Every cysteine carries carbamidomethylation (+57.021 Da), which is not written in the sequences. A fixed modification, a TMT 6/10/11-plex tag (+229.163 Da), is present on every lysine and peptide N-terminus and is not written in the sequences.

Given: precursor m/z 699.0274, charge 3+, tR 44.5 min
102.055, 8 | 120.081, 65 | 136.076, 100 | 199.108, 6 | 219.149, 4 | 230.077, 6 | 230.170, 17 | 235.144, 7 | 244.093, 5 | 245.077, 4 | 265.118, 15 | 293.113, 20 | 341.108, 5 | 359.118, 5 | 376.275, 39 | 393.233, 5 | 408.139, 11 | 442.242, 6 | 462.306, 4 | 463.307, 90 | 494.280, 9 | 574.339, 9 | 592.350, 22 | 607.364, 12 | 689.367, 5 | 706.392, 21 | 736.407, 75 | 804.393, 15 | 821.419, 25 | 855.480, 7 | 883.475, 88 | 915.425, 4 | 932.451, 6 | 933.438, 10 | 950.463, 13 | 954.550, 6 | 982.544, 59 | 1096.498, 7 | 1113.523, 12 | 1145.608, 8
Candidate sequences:
#1 YTLEFVYEDNESK - secure
Mods: only the fixed ones
Formula: C90[13C]8H145N17[15N]2O31
Theoretical neutral mass: 2094.0563 Da
Precursor error: +1.9 ppm
Intensity explained: 96%
Bonds covered: 12 of 12
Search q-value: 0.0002
Measured neutral mass: 2094.060 Da
Order taken from the database: none
Peak identities: {"136.076": "Imm-Y", "463.307": "y2", "883.475": "b5", "736.407": "b4", "120.081": "Imm-F", "982.544": "b6", "376.275": "y1", "821.419": "y5", "592.350": "y3", "706.392": "y4", "293.113": "YE internal", "230.170": "tag ion", "265.118": "YE-28 internal", "804.393": "y5-17", "950.463": "y6", "1113.523": "y7", "607.364": "b3", "408.139": "YED internal", "933.438": "y6-17", "494.280": "b2", "574.339": "y3-18", "1145.608": "b7", "102.055": "Imm-E", "1096.498": "y7-17", "855.480": "a5", "932.451": "y6-18", "954.550": "a6", "230.077": "DN internal", "393.233": "b1", "341.108": "EDN-18 internal", "689.367": "y4-17", "244.093": "NE internal", "359.118": "EDN internal", "245.077": "ED internal"}

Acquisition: This one is from Oceanidesulfovibrio marinus. The digestion used trypsin. MS instrument: Q Exactive Plus | fragmentation: HCD.